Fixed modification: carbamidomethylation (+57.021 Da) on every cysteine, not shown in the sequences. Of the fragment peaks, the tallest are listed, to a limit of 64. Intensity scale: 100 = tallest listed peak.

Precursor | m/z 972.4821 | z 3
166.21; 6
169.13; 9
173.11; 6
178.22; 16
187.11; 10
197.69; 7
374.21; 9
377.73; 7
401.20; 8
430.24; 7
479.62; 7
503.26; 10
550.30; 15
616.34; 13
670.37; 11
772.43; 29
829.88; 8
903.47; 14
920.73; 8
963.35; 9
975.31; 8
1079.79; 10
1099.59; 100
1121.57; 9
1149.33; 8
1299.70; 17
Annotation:
- 374.21: y4
- 503.26: y5
- 616.34: y6
- 772.43: y8
- 903.47: y9
- 1099.59: y11
- 550.30: y11^2
- 1299.70: y13
- 187.11: b2
- 401.20: b4
- 670.37: b7
Rank 1: SVDVLGVGSDSEDGGEISLPVMGVIEAGAR
Est. probability: 0.90
Formula: C122H203N33O47S
Error: +0.5 ppm
Share of listed intensity explained: 65%
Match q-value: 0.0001
Protein's organism: Mycolicibacterium smegmatis
Precursor neutral mass: 2914.424 Da

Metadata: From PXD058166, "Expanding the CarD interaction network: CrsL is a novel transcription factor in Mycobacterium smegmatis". The specimen is from Mycolicibacterium smegmatis. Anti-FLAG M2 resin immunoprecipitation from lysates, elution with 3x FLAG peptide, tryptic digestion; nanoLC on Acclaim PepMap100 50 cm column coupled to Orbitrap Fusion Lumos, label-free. Conditions of this sample: material: cells; genotype: ApeB-FLAG; treatment: anhydrotetracycline induction; dose: 10 ng/mL anhydrotetracycline; time: stationary phase (24 h); medium: Middlebrook 7H9 with 0.2% glycerol and 0.05% Tween 80; extract: anti-FLAG immunoprecipitation eluate. Proteins were subjected to digestion with trypsin. Mass spectrometer: Orbitrap Fusion Lumos. Fragmentation method: HCD.